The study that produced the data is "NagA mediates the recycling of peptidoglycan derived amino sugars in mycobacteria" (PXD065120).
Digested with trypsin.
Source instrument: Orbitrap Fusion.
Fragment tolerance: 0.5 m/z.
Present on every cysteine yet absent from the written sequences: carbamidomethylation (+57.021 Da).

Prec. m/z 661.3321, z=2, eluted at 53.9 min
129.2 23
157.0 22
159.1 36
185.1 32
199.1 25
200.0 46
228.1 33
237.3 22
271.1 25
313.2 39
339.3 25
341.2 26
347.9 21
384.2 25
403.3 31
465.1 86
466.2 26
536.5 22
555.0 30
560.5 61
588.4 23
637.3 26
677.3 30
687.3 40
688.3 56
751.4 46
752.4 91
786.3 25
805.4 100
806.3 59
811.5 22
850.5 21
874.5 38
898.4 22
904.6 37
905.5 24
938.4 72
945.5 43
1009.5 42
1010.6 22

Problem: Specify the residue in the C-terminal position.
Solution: R = arginine.

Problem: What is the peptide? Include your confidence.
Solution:
1) IAQAWDTLM(+15.99)TR: 0.99

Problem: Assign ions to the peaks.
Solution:
536.5,y4
637.3,y5
752.4,y6
938.4,y7
1009.5,y8
185.1,b2
313.2,b3
384.2,b4
786.3,b7
157.0,a2 or y1-H2O
159.1,imm. W
1010.6,y8+i